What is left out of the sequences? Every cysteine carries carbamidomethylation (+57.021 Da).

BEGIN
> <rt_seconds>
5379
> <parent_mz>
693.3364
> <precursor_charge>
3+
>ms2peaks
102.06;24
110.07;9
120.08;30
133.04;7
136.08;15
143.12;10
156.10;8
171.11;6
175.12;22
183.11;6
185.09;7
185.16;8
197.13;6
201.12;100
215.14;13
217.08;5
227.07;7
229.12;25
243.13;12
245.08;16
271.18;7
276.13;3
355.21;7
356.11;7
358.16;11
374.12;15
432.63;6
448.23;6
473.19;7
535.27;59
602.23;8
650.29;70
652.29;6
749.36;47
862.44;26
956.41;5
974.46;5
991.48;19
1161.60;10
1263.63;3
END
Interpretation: DIEDELTTGLELVDSCIR
Chance of being right: 0.99
Next best: none
Mods: only the fixed ones
Chemical formula: C86H144N22O35S
Intensity explained: 84%
Backbone bonds with an ion: 12 of 17
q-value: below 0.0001
Observed mass: 2076.987 Da
Order not fixed by the main ion series: D1-I2, L6-T8, G9-L10, C16-I17
Peak assignments: 102.06 -> imm(E), 133.04 -> imm(C(cam)), 143.12 -> internal GL-CO, 171.11 -> internal GL, 175.12 -> y1, 197.13 -> internal LT-H2O, 201.12 -> a2, 215.14 -> internal LT, 217.08 -> internal ED-CO, 227.07 -> internal ED-H2O, 229.12 -> b2, 243.13 -> internal IE, 245.08 -> internal ED, 271.18 -> y2-NH3, 356.11 -> internal EDE-H2O, 358.16 -> b3, 374.12 -> internal EDE, 448.23 -> y3, 473.19 -> b4, 535.27 -> y4, 602.23 -> b5, 650.29 -> y5, 749.36 -> y6, 862.44 -> y7, 956.41 -> b9-H2O, 974.46 -> y8-NH3, 991.48 -> y8, 1161.60 -> y10

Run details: The biological material was derived from Mus musculus. Conditions of this sample: strain: C57BL/6J; material: hippocampus; time: 7 days after status epilepticus induction. Protease for the digest: trypsin. These spectra were measured on Q Exactive.